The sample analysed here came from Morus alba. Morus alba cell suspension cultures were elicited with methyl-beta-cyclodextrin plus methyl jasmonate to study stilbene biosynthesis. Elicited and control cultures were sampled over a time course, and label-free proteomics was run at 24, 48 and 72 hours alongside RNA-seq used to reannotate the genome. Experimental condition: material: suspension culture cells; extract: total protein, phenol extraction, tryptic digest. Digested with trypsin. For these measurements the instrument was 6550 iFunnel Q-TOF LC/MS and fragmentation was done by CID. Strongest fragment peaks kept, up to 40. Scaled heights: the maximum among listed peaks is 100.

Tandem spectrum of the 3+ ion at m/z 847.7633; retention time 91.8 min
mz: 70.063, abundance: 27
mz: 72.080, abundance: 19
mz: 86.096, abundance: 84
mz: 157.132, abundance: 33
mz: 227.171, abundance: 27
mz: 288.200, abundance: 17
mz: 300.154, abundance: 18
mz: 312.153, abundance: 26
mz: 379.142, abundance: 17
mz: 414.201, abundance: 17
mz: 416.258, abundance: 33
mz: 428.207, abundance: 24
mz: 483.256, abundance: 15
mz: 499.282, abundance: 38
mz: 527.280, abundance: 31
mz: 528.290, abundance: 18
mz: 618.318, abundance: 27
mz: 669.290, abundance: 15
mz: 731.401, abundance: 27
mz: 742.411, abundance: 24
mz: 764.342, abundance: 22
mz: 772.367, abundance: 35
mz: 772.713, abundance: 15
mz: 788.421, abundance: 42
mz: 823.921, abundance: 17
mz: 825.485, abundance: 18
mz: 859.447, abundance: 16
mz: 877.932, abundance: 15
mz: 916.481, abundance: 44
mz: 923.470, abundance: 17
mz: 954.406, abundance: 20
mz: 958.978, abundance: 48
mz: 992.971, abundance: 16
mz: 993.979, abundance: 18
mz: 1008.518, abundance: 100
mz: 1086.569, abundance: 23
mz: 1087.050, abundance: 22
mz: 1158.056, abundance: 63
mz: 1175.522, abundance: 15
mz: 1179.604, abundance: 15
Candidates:
  ILPADSEHSAIFQCIQGLSDGALR, fairly confident, 90%
Elemental formula: C110H177N31O36S; Calculated monoisotopic mass: 2540.2693 Da; Precursor mass error: -0.5 ppm; Bond coverage: 7 of 23; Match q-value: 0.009; Precursor neutral mass: 2540.268 Da; Order taken from the database: P3-I15, S19-D20, G21-A22, L23-R24
Ions assigned:
70.063  imm(P)
86.096  imm(L/I)
227.171  b2
288.200  y2
379.142  internal FQC
416.258  y4
618.318  y6
731.401  y7
772.367  y22^3
788.421  y8
916.481  y9
1158.056  y22^2